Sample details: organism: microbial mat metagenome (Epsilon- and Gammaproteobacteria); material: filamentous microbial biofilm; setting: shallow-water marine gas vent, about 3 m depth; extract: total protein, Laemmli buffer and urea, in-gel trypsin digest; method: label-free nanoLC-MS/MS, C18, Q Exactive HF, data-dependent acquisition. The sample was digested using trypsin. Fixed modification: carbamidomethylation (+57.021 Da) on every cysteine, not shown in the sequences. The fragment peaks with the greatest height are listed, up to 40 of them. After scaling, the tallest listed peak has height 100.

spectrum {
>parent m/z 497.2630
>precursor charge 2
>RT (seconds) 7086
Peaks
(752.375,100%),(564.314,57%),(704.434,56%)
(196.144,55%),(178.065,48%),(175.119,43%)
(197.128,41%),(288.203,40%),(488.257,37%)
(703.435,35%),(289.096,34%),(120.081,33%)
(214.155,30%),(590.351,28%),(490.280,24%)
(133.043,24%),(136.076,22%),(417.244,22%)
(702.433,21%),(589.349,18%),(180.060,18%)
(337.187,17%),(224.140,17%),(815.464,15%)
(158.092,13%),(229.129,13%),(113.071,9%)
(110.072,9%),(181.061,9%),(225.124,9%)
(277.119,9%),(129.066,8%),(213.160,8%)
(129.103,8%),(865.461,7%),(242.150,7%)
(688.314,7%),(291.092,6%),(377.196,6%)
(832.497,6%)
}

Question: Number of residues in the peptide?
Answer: 8 amino acid residues.

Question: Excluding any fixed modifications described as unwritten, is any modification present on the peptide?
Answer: No modifications to list.

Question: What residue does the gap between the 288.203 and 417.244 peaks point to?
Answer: The residue mass of glutamate (E) is 129.043, which matches the gap of 129.041.

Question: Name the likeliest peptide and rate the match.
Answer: QLGMFELR
Match confidence: almost certain, 99%

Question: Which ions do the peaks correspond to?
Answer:
120.081: imm(F)
158.092: y(1)-NH3
175.119: y(1)
214.155: a(2)
224.140: b(2)-H2O
225.124: b(2)-NH3
242.150: b(2)
277.119: internal FE
288.203: y(2)
417.244: y(3)
488.257: parent-H2O²⁺
564.314: y(4)
688.314: b(6)-H2O
752.375: y(6)
865.461: y(7)

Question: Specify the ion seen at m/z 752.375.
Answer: m/z 752.375 is due to y(6), that is, the last 6 residues (GMFELR), charge 1+.

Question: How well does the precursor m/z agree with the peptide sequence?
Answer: By calculation the m/z is 497.2629, which means an error of +0.1 ppm.